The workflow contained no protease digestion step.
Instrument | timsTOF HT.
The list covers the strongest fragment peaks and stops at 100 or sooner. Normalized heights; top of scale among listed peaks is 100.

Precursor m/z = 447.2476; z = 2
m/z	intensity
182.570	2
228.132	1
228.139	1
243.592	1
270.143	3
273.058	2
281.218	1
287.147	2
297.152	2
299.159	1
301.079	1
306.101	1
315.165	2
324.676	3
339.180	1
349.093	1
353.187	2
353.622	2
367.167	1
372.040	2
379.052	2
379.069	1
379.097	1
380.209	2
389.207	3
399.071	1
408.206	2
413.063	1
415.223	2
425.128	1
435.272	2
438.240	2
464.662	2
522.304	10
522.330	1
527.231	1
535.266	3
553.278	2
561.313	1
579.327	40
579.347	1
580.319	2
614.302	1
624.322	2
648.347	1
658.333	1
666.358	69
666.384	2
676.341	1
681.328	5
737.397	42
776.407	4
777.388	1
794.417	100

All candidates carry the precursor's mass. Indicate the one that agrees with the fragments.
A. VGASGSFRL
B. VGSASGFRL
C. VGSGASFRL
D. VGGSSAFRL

Best fit: A
Matching the b and y ions to the spectrum gives 8 for A, 5 for B, 4 for C and 3 for D.

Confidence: almost certain
Fragment matches: 794.417 = y8, 666.358 = y6, 737.397 = y7, 579.327 = y5, 522.304 = y4, 776.407 = y8-H2O, 324.676 = y6-H2O++, 435.272 = y3, 438.240 = precursor-H2O++, 315.165 = b4, 777.388 = y8-NH3, 228.132 = b3, 648.347 = y6-H2O, 561.313 = y5-H2O